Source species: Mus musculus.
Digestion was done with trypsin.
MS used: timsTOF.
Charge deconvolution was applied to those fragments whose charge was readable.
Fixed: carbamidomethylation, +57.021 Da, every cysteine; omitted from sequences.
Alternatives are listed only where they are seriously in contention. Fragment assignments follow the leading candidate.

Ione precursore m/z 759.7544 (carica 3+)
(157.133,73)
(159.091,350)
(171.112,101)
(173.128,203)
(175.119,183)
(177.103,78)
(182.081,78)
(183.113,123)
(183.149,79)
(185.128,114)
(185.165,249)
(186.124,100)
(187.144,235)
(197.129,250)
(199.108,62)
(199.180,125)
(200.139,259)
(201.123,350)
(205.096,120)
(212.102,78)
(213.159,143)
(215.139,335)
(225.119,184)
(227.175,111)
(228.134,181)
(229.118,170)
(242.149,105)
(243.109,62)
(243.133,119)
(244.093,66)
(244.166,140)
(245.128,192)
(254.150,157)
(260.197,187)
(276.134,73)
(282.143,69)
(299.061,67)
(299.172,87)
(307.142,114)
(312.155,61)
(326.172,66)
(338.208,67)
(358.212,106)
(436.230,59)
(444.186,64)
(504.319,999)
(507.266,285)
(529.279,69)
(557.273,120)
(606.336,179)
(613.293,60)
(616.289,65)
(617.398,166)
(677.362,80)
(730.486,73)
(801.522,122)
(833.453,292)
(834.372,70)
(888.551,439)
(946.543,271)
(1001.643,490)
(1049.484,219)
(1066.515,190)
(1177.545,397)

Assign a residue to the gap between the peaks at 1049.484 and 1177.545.
Observed 128.061, residue mass 128.059, matched to glutamine (Q).

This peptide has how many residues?
Residue count: 20.

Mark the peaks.
a2: 187.144
b2-H2O: 197.129
b2: 215.139
y2: 260.197
b3-H2O: 326.172
internal LPF: 358.212
y4: 504.319
y5: 617.398
y6: 730.486
y7: 801.522
y8: 888.551
y9: 1001.643
b9: 1049.484
b10: 1177.545

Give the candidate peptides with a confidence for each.
LTEPHLDENQVLSALLPFLK
Estimated probability: 99%
Runners-up: none

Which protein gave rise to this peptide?
E3 ubiquitin-protein ligase RNF213 (Rnf213, E9Q555), residues 1987 to 2006.

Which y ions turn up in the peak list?
y2, y4, y5, y6, y7, y8 and y9.

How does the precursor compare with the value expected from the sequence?
Using the theoretical m/z of 759.7545, one obtains an error of -0.1 ppm.